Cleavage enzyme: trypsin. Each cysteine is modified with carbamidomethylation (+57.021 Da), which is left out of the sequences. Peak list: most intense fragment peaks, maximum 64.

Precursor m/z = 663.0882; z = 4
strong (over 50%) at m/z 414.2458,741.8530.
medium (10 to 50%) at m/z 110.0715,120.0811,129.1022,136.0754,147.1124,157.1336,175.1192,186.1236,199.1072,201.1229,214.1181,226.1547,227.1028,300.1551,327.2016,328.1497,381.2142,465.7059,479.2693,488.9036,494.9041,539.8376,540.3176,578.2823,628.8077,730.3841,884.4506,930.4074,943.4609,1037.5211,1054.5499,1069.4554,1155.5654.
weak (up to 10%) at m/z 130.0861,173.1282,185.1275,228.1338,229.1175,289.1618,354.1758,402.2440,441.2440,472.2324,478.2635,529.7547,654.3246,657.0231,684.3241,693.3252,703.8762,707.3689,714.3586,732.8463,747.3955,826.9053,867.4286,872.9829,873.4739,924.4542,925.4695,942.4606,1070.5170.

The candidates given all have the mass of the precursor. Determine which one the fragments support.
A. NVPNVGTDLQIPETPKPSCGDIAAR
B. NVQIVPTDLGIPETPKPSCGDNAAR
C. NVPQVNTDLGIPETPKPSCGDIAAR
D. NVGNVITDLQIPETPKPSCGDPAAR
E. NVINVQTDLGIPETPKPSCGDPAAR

NVINVQTDLGIPETPKPSCGDPAAR (E). For the b and y ions, the match counts are 2 for A, 2 for B, 2 for C, 13 for D and 18 for E.

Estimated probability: 99%
What each peak is: 175.12 y1, 186.12 a2, 199.11 internal TP, 201.12 internal DL-CO, 214.12 b2, 226.15 internal PK, 227.10 internal PE, 228.13 internal IN, 229.12 internal DL, 327.20 b3, 328.15 internal PET, 414.25 y4, 441.24 b4, 465.71 y9²⁺, 494.90 y14³⁺, 529.75 y10²⁺, 540.32 b5, 578.28 y11²⁺, 628.81 y12²⁺, 684.32 y13-H2O²⁺, 693.33 y13²⁺, 732.85 y14-H2O²⁺, 741.85 y14²⁺, 826.91 y16²⁺, 867.43 b8-NH3, 884.45 b8, 930.41 y9, 1037.52 b10-NH3, 1054.55 b10, 1155.57 y11